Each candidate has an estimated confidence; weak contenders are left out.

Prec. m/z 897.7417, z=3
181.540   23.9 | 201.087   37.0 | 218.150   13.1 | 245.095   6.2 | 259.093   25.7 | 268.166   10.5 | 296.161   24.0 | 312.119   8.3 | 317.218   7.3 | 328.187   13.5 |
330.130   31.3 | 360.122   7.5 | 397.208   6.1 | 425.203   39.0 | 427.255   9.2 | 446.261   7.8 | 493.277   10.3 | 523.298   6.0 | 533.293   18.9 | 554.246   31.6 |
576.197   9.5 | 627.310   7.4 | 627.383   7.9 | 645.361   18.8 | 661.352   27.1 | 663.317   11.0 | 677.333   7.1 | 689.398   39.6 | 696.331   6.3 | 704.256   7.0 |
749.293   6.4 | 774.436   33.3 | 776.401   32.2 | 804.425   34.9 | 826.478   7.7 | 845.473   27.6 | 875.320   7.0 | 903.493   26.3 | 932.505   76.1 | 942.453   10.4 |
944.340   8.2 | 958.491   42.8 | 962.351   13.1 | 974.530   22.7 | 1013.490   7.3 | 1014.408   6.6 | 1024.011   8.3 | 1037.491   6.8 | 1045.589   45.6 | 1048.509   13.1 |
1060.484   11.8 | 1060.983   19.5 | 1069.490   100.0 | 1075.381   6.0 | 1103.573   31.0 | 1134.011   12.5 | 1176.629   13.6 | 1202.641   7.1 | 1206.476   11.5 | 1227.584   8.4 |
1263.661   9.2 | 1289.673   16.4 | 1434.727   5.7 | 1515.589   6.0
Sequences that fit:
- [Gln->pyro-Glu]-QLAEEPM[Oxidation]DTDQGNSMLSAIQSEVAK: confident, 99%
Mods: cyclisation to pyroglutamate on the N-terminus and oxidation on M7
Calculated monoisotopic mass: 2690.2051 Da
Error: -0.7 ppm
Bonds covered: 16 of 24
Source protein: Isoform 2 of Ubiquitin carboxyl-terminal hydrolase isozyme L5 (UCHL5, Q9Y5K5-2)
Residues: 241-265
Neutral mass: 2690.203 Da
Order not fixed by the main ion series: Q1-A3, P6-T9, D10-Q11, G12-N13, A24-K25
Marked peaks: int(AE) = 201.09, y2 = 218.15, int(PM[Oxidation]) = 245.10, int(EE) = 259.09, a3 = 268.17, b3 = 296.16, int(AEE-H2O) = 312.12, y3 = 317.22, int(AEE) = 330.13, int(PM[Oxidation]D) = 360.12, a4 = 397.21, b4 = 425.20, y4 = 446.26, y10++ = 523.30, y5 = 533.29, b5 = 554.25, int(PM[Oxidation]DTD) = 576.20, y6 = 661.35, int(PM[Oxidation]DTDQ) = 704.26, y7 = 774.44, y8 = 845.47, y9 = 932.51, b9 = 1014.41, y20-CH4SO++ = 1037.49, y10 = 1045.59, y20-H2O++ = 1060.48, y20-NH3++ = 1060.98, y20++ = 1069.49, y21++ = 1134.01, y11 = 1176.63, y12 = 1263.66, y14 = 1434.73, b14 = 1515.59

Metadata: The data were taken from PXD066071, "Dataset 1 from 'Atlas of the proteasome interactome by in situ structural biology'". Biological source: Homo sapiens. Sample conditions: treatment: in situ SDA crosslinking with UV; fraction: SEC fraction 5. Enzyme used for proteolysis: trypsin. Acquired on Orbitrap Eclipse.